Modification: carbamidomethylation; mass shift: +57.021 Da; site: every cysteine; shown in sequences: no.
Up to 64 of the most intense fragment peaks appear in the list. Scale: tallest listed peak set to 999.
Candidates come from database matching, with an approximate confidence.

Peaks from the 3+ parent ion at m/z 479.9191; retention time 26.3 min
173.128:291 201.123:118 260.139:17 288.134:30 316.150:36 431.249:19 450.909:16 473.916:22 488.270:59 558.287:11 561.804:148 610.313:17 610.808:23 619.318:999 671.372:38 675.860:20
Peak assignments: y7^2+ at 431.249, y8^2+ +N at 488.270, y9^2+ +F at 561.804, y10^2+ +D at 619.318, y11^2+ +L at 675.860, y11^3+ at 450.909, b2 +SL at 201.123, b3 +D at 316.150, y10-H2O^2+ at 610.313, y10-NH3^2+ at 610.808, a2 at 173.128, parent-H2O^3+ at 473.916
Ranking:
#1 SLDFNTRTQVTR (very likely)
Formula: C60H100N20O21
Explained intensity: 95%
Cleavages seen: 5 of 11
Residues the ladder does not order: T6-R12

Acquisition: Experimental condition: run type: standard. For these spectra the fragmentation method was HCD. Origin: chemical peptide synthesis.